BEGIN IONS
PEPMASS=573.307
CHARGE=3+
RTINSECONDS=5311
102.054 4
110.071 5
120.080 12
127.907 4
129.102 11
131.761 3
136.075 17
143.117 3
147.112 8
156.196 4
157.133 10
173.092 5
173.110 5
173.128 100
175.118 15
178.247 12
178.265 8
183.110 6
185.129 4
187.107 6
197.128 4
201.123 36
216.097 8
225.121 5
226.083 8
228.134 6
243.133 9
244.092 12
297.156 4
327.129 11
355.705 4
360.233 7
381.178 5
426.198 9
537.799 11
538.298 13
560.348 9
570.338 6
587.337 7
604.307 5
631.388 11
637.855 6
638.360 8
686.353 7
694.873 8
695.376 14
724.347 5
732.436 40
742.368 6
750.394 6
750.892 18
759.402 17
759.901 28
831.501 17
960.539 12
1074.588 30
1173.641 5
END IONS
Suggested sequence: SLENTVNEVTASIGKR 99%
Modifications: none | Cleavages seen: 12 of 15 | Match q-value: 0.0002
Fragment matches: y1 175.118; y3 360.233; y5 560.348; y6 631.388; y7 732.436; y8 831.501; y9 960.539; y10 1074.588; y10^2+ 537.799; y11 1173.641; y11^2+ 587.337; y12^2+ 637.855; y13^2+ 694.873; y14^2+ 759.402; b2 201.123; y13-17^2+ 686.353; y14-18^2+ 750.394; y14-17^2+ 750.892; b2-18 183.110; b4-18 426.198; a2 173.128; internal-TA 173.092; internal-NT 216.097; internal-LE-18 225.121; internal-EN-18 226.083; internal-LE 243.133; internal-EN 244.092; imm E 102.054; y10^2+ isotope 538.298; y12^2+ isotope 638.360; y13^2+ isotope 695.376; y14^2+ isotope 759.901

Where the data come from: Sample details: organism: Saccharomyces cerevisiae. Peptides were generated by digestion with trypsin. Precursor fragmentation: HCD.